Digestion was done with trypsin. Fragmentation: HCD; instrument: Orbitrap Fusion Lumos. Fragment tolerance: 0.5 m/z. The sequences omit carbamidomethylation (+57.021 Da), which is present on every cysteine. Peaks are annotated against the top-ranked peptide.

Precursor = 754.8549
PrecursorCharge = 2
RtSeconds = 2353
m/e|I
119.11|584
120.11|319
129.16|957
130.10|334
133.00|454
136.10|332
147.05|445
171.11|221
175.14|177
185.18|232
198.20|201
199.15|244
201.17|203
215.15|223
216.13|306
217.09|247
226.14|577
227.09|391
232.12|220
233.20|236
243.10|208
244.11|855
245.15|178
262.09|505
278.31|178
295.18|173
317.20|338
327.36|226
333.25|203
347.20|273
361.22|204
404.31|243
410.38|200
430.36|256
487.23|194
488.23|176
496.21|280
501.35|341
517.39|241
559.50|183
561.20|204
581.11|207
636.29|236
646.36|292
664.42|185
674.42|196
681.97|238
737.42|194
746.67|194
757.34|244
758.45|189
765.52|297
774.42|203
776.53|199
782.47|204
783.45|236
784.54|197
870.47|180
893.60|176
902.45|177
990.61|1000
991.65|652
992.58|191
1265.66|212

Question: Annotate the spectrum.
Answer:
* 147.05 = y1 +K
* 317.20 = y3 +GL
* 430.36 = y4 +I
* 501.35 = y5 +A
* 664.42 = y6 +Y
* 765.52 = y7 +T
* 893.60 = y8 +Q
* 990.61 = y9 +P
* 1265.66 = y11 +CD
* 244.11 = b2 +EN
* 129.16 = y1-H2O
* 226.14 = b2-H2O
* 216.13 = a2
* 136.10 = imm Y
* 991.65 = y9 iso1

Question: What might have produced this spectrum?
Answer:
1. ENCDPQTYAIGLK (0.99)

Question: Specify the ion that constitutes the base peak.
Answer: The peak at m/z 990.61 comes from y9, that is, the last 9 residues (PQTYAIGLK), charge 1+.